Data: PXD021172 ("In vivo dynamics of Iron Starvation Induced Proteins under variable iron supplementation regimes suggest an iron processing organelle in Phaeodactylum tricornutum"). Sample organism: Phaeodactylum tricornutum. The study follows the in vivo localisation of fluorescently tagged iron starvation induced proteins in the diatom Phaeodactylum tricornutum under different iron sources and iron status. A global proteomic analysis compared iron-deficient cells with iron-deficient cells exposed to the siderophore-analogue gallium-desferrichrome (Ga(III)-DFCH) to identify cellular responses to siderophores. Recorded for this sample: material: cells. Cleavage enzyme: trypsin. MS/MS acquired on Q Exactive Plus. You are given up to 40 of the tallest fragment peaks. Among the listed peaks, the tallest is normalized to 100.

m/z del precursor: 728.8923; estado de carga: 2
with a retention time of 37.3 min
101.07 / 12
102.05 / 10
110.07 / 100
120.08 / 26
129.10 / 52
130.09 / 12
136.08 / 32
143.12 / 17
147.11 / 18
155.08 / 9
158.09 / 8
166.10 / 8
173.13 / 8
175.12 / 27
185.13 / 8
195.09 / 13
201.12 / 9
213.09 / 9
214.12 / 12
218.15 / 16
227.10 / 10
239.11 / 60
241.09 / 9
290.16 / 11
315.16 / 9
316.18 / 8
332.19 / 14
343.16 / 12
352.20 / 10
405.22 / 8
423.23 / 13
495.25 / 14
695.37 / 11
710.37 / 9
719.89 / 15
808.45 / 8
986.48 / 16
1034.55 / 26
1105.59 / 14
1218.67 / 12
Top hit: HTIAPEISLYNAK
Estimated probability: 0.99
Close rivals: -
PTMs: none; Error: -1.5 ppm; Intensity explained: 69%; Taxon: Phaeodactylum tricornutum; Observed mass: 1455.770 Da
Fragment ions: 102.05 Imm-E | 110.07 Imm-H | 129.10 y1-H2O+ | 130.09 y1-NH3+ | 136.08 Imm-Y | 147.11 y1+ | 185.13 internal IA | 201.12 y2-NH3+ | 218.15 y2+ | 227.10 internal PE | 239.11 b2+ | 315.16 y3-NH3+ | 332.19 y3+ | 352.20 b3+ | 405.22 b4-H2O+ | 423.23 b4+ | 495.25 y4+ | 695.37 y6+ | 719.89 prec-H2O++ | 808.45 y7+ | 1034.55 y9+ | 1105.59 y10+ | 1218.67 y11+